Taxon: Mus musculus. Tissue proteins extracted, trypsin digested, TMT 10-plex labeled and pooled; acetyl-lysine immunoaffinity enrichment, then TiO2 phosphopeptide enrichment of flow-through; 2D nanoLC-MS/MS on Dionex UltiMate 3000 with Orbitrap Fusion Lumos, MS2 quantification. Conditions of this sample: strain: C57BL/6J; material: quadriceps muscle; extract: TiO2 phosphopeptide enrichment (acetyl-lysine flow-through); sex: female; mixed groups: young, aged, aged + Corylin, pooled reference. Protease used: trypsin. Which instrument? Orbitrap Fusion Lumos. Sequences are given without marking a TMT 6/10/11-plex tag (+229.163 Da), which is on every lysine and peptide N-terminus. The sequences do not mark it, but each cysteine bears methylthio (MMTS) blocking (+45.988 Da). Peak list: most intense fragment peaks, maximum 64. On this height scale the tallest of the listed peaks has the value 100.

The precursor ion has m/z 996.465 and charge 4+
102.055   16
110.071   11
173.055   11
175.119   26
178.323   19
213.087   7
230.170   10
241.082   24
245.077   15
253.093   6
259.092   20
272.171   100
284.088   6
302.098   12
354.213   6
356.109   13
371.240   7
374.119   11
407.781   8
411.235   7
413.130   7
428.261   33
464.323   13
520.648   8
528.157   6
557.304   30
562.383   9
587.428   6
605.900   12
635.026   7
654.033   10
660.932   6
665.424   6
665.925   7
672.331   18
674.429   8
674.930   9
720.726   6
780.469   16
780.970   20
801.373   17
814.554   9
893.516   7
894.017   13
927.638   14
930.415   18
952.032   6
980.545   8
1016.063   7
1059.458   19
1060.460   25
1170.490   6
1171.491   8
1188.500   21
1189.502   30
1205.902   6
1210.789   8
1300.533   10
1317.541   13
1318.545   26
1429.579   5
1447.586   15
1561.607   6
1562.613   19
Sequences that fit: {"KVQIPVSHPDPEPVSDNEDDSY[+79.9663]DEEVHDPR": "85%"}
Modifications: phosphorylation on Y22
Elemental formula: C162[13C]8H259N42[15N]2O64P
Calculated mass: 3981.8311 Da
Share of listed intensity explained: 41%
Protein match: Tight junction protein 1 (Tjp1, P39447)
Residues: 111-140
Protein's organism: Mus musculus
Assignments:
102.055   16 (imm. E)
110.071   11 (imm. H)
173.055   11 (?)
175.119   26 (y(1))
178.323   19 (?)
213.087   7 (?)
230.170   10 (whole tag)
241.082   24 (?)
245.077   15 (?)
253.093   6 (?)
259.092   20 (?)
272.171   100 (y(2))
284.088   6 (?)
302.098   12 (?)
354.213   6 (?)
356.109   13 (int. DEE-H2O)
371.240   7 (?)
374.119   11 (int. DEE)
407.781   8 (b(3)++)
411.235   7 (?)
413.130   7 (?)
428.261   33 (?)
464.323   13 (b(4)++)
520.648   8 (b(10)+++)
528.157   6 (?)
557.304   30 (?)
562.383   9 (b(6)++)
587.428   6 (b(1))
605.900   12 (b(7)++)
635.026   7 (?)
654.033   10 (?)
660.932   6 (?)
665.424   6 (b(8)-H2O++)
665.925   7 (b(8)-H2O++ M+1)
672.331   18 (?)
674.429   8 (b(8)++)
674.930   9 (b(8)++ M+1)
720.726   6 (?)
780.469   16 (b(10)++)
780.970   20 (b(10)++ M+1)
801.373   17 (?)
814.554   9 (b(3))
893.516   7 (b(12)++)
894.017   13 (b(12)++ M+1)
927.638   14 (b(4))
930.415   18 (?)
952.032   6 (?)
980.545   8 (?)
1016.063   7 (?)
1059.458   19 (?)
1060.460   25 (?)
1170.490   6 (?)
1171.491   8 (?)
1188.500   21 (?)
1189.502   30 (?)
1205.902   6 (?)
1210.789   8 (b(7))
1300.533   10 (?)
1317.541   13 (?)
1318.545   26 (?)
1429.579   5 (?)
1447.586   15 (?)
1561.607   6 (?)
1562.613   19 (?)